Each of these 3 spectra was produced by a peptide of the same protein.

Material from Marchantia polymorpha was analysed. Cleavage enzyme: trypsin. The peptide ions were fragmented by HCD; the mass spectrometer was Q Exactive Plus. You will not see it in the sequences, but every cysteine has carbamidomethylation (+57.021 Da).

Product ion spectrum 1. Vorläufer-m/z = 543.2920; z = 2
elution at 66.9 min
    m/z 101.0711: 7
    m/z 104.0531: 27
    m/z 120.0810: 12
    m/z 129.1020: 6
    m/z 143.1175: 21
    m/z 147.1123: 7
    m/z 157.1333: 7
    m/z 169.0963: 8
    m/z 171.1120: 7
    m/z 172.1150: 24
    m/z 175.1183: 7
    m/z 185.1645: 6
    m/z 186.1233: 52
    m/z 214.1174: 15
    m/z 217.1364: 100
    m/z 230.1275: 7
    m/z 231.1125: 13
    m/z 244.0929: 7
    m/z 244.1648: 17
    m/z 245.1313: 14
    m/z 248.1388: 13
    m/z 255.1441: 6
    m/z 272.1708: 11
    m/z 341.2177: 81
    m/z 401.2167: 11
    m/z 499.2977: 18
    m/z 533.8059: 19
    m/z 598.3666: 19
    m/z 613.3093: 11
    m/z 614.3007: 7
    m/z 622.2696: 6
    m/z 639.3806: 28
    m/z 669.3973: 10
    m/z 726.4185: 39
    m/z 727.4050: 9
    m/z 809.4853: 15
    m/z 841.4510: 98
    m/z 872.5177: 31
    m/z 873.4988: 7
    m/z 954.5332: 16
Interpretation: MLDGAVNLPR, 0.99
Peak annotations: imm(M) 104.0531, int. AV-CO 143.1175, int. AV 171.1120, y(1) 175.1183, int. VN-CO 186.1233, int. VN 214.1174, a(2) 217.1364, int. DGA 244.0929, b(2) 245.1313, y(2)-NH3 255.1441, y(2) 272.1708, y(4) 499.2977, y(5) 598.3666, y(6) 669.3973, y(7) 726.4185, y(8) 841.4510, y(9) 954.5332

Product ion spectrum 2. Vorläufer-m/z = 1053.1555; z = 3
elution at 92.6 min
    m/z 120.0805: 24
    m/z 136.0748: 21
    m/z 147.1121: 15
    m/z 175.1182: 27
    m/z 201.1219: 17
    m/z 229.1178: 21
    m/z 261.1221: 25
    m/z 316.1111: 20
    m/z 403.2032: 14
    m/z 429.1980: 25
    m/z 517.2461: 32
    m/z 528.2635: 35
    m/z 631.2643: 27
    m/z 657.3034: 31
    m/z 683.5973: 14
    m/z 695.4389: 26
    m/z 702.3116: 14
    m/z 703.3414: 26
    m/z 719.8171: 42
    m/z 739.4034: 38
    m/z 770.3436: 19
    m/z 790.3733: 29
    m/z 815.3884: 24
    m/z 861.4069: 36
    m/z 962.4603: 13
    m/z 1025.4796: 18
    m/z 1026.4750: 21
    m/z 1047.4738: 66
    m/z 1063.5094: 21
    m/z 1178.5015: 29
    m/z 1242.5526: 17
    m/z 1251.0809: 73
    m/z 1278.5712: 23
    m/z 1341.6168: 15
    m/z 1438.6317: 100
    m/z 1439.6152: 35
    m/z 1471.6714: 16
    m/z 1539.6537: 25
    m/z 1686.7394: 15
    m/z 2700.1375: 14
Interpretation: EADLVEPPSYADAIFTPYMGEASSVNGNGR, 0.98
Peak annotations: imm(F) 120.0805, imm(Y) 136.0748, y(1) 175.1182, int. DL-CO 201.1219, int. DL 229.1178, int. PY 261.1221, b(3) 316.1111, y(4) 403.2032, b(4) 429.1980, y(5) 517.2461, b(5) 528.2635, int. PPSYAD 631.2643, b(6) 657.3034, y(7) 703.3414, y(14)++ 719.8171, y(15)++ 770.3436, y(8) 790.3733, y(9) 861.4069, y(11) 1047.4738, y(12) 1178.5015, y(24)-NH3++ 1242.5526, y(24)++ 1251.0809, y(14) 1438.6317, b(14) 1471.6714, y(15) 1539.6537, y(16) 1686.7394

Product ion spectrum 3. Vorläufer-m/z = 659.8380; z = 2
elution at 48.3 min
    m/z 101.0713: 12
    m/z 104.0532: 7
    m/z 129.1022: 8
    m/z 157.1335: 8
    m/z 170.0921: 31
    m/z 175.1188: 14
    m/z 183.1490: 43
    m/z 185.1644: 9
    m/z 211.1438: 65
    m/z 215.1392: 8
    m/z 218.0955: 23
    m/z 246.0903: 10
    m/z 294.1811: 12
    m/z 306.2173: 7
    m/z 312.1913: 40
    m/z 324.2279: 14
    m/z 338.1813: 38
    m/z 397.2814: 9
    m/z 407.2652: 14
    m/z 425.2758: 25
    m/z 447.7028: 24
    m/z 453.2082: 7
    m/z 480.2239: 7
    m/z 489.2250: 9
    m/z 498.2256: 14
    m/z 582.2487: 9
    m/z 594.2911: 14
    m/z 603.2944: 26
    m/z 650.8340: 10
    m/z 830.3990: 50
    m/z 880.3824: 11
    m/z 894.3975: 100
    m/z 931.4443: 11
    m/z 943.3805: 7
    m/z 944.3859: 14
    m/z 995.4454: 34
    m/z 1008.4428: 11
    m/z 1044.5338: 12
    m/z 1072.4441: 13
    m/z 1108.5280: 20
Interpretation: LPLTPTTDM(+15.99)ASR, 0.99
Peak annotations: imm(M) 104.0532, y(1) 175.1188, a(2) 183.1490, b(2) 211.1438, int. LT 215.1392, int. PLT-H2O 294.1811, b(3)-H2O 306.2173, int. PLT 312.1913, b(3) 324.2279, a(4) 397.2814, b(4)-H2O 407.2652, b(4) 425.2758, y(8)++ 447.7028, y(4) 480.2239, y(9)-H2O++ 489.2250, y(9)++ 498.2256, y(11)-H2O++ 594.2911, y(11)++ 603.2944, precursor-H2O++ 650.8340, y(8)-CH4SO 830.3990, y(8) 894.3975, y(9)-CH4SO 931.4443, y(9) 995.4454, y(10)-CH4SO 1044.5338, y(10) 1108.5280

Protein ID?
PX domain-containing protein (AXG93_115s1410, A0A176W754).

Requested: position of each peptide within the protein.
EADLVEPPSYADAIFTPYMGEASSVNGNGR (91-120), LPLTPTTDMASR (264-275), MLDGAVNLPR (276-285).

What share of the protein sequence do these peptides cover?
Coverage = 52/583 residues = 9%.